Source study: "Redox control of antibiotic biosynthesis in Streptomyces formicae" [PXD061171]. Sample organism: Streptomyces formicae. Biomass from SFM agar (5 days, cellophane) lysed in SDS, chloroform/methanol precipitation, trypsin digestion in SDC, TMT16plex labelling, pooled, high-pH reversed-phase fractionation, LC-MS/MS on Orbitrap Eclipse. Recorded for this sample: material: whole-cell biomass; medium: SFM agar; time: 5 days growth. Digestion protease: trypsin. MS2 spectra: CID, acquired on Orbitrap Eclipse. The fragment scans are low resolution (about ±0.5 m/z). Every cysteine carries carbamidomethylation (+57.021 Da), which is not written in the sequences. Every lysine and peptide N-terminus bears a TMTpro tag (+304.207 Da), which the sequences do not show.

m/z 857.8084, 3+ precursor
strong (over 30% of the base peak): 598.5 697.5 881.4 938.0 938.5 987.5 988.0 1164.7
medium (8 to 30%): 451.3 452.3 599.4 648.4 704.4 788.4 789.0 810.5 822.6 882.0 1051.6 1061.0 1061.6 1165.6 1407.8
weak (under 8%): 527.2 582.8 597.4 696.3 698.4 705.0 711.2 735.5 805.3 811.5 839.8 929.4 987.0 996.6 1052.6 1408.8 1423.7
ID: FPVSMGQLPENADALVFK (prob. 99%)
Mods: only the fixed ones
Calculated mass: 2570.4064 Da
Precursor mass error: -1.2 ppm
Intensity explained: 69%
Protein: Conserved membrane protein in copper uptake, YcnI (KY5_3980, A0A291QBQ3)
Protein's organism: Streptomyces formicae
Identified fragments: y1 (451.3) | y2 (598.5) | y2 isotope (599.4) | b3 (648.4) | y3 (697.5) | y3 isotope (698.4) | y10^2 (704.4) | b4 (735.5) | b12^2 (788.4) | y4 (810.5) | y4 isotope (811.5) | b14^2 or y5 (881.4) | b15^2 (938.0) | b16^2 (987.5) | y6 (996.6) | b7 or y17-H2O^2 (1051.6) | b17^2 or y17^2 (1061.0) | b8 (1164.7) | b8 isotope (1165.6) | y10 (1407.8) | y10 isotope (1408.8)